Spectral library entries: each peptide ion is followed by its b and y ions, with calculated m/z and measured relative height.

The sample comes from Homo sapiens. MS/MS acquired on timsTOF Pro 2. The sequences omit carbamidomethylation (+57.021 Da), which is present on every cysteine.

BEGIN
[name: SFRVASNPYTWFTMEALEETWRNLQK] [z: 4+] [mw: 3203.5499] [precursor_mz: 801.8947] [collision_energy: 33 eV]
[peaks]
(381.698) 30 b_7++
(388.255) 6 y_3
(391.209) 6 b_3
(430.225) 50 b_8++
(490.277) 20 b_4
(502.298) 6 y_4
(511.756) 36 b_9++
(537.788) 15 y_8++
(561.314) 14 b_5
(562.280) 66 b_10++
(602.309) 13 y_9++
(648.346) 16 b_6
(655.320) 25 b_11++
(658.399) 10 y_5
(658.852) 34 y_10++
(694.370) 20 y_11++
(728.854) 15 b_12++
(758.891) 20 y_12++
(762.389) 100 b_7
(779.378) 12 b_13++
(824.412) 58 y_13++
(859.442) 8 b_8
(874.935) 74 y_14++
(909.419) 10 b_15++
(944.938) 13 b_16++
(945.526) 8 y_7
(948.470) 73 y_15++
(1022.505) 15 b_9
(1041.509) 50 y_16++
(1074.569) 3 y_8
(1092.033) 81 y_17++
(1123.553) 35 b_10
(1173.565) 10 y_18++
(1203.612) 10 y_9
(1222.091) 16 y_19++
(1309.632) 13 b_11
(1316.696) 13 y_10
(1387.733) 13 y_11
(1516.775) 9 y_12
END

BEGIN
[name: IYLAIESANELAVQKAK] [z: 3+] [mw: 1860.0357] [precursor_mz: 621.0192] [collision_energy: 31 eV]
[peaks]
(277.155) 27 b_2
(346.245) 26 y_3
(390.239) 35 b_3
(461.276) 35 b_4
(474.303) 32 y_4
(536.311) 16 y_10++
(573.372) 30 y_5
(579.828) 36 y_11++
(644.349) 34 y_12++
(644.409) 29 y_6
(700.891) 57 y_13++
(736.409) 100 y_14++
(757.493) 27 y_7
(790.435) 32 b_7
(792.951) 81 y_15++
(874.483) 43 y_16++
(886.536) 32 y_8
(1000.579) 19 y_9
(1071.616) 26 y_10
(1158.648) 34 y_11
(1287.690) 27 y_12
(1288.678) 21 b_12
(1400.774) 23 y_13
END

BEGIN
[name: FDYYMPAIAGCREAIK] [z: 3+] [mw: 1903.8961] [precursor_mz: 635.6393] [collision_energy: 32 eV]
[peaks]
(260.197) 6 y_2
(263.103) 18 b_2
(331.234) 8 y_3
(417.219) 7 y_7++
(426.166) 35 b_3
(452.737) 4 y_8++
(460.277) 2 y_4
(509.279) 5 y_9++
(544.798) 10 y_10++
(589.229) 5 b_4
(593.324) 98 y_11++
(616.378) 4 y_5
(658.844) 100 y_12++
(720.270) 7 b_5
(740.376) 16 y_13++
(776.408) 8 y_6
(821.908) 79 y_14++
(833.430) 22 y_7
(879.421) 41 y_15++
(879.903) 7 b_15++
(888.360) 3 b_7
(904.467) 28 y_8
(1017.551) 6 y_9
(1088.588) 5 y_10
(1185.641) 19 y_11
(1316.681) 5 y_12
END

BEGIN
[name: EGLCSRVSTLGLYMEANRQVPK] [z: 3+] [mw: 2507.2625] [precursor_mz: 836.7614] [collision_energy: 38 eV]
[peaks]
(244.166) 52 y_2
(343.234) 43 y_3
(580.790) 84 b_11++
(618.314) 69 y_10++
(627.394) 74 y_5
(674.856) 100 y_11++
(718.864) 58 b_13++
(802.388) 16 b_7
(812.474) 69 y_7
(941.516) 92 y_8
(990.467) 30 b_9
(1072.557) 34 y_9
(1083.525) 60 b_19++
(1105.064) 45 y_19++
(1133.059) 21 b_20++
(1160.573) 42 b_11
(1273.657) 53 b_12
END

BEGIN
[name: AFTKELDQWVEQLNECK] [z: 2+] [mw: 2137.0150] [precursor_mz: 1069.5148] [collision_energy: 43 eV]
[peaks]
(577.298) 28 b_5
(690.382) 80 b_6
(791.372) 100 y_6
(805.409) 34 b_7
(920.414) 93 y_7
(1205.562) 26 y_9
(1218.615) 81 b_10
(1347.658) 35 b_11
END

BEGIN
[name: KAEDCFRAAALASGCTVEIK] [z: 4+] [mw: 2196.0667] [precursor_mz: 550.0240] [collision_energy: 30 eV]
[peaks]
(375.197) 42 y_6++
(389.239) 21 y_3
(447.223) 68 y_8++
(488.308) 42 y_4
(525.245) 53 b_9++
(560.764) 100 b_10++
(589.356) 34 y_5
(610.321) 49 y_12++
(617.306) 83 b_11++
(652.824) 46 b_12++
(696.340) 43 b_13++
(724.851) 47 b_14++
(749.386) 69 y_6
(804.867) 50 b_15++
(806.408) 49 y_7
(855.390) 48 b_16++
(893.440) 21 y_8
(907.409) 34 b_7
(1120.520) 21 b_10
END